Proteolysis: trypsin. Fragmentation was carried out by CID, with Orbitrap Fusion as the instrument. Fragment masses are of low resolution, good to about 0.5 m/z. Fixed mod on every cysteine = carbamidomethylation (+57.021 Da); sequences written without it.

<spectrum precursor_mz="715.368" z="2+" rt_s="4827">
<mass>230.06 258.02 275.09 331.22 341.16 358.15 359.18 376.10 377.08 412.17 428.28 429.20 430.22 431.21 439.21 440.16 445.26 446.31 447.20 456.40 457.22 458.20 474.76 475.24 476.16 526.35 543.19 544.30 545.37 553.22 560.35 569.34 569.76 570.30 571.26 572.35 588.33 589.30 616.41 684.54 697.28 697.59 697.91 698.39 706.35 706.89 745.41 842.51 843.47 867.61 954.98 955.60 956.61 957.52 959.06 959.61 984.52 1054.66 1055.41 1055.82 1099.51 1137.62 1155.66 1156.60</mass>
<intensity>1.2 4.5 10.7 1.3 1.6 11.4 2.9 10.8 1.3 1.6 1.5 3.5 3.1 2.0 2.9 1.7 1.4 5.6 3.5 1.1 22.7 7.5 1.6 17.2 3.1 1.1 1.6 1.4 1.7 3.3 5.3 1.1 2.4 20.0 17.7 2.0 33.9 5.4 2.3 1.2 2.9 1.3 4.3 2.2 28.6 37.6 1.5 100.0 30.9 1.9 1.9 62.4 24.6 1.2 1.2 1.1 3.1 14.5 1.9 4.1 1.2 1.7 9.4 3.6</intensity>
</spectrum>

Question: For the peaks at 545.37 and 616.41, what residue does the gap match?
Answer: The gap equals 71.04 and corresponds to alanine (A), which has a residue mass of 71.04.

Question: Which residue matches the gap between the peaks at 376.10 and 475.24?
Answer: For a gap of 99.14, the match is valine (V), with residue mass 99.07.

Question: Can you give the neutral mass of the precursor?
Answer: The m/z less the proton mass (1.00728), all multiplied by 2, is 1428.721 Da.

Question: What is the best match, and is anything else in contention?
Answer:
1. CNTVLPEAVDLAK	0.99

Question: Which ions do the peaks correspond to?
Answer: {"y4": 446.31, "y5": 545.37, "y6": 616.41, "y8": 842.51, "y9": 955.60, "y10": 1054.66, "y11": 1155.66, "b2": 275.09, "b3": 376.10, "b4": 475.24, "b5": 588.33, "b9": 984.52, "y4-NH3": 429.20, "b2-NH3": 258.02, "b3-H2O": 358.15, "b4-H2O": 457.22, "b5-H2O": 570.30, "a5": 560.35, "precursor-H2O++": 706.35, "b3 M+1": 377.08, "b4 M+1": 476.16, "b5 M+1": 589.30, "y8 M+1": 843.47, "y9 M+1": 956.61, "y11 M+1": 1156.60}

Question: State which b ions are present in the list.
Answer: b2, b3, b4, b5 and b9.

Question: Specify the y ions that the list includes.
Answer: y4, y5, y6, y8, y9, y10 and y11.

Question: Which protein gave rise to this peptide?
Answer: Triosephosphate isomerase (AB1Y20_005136, A0AB34J5P9), residues 43 to 55.

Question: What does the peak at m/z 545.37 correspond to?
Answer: The m/z 545.37 peak is y5, meaning the last 5 residues (VDLAK), charge 1+.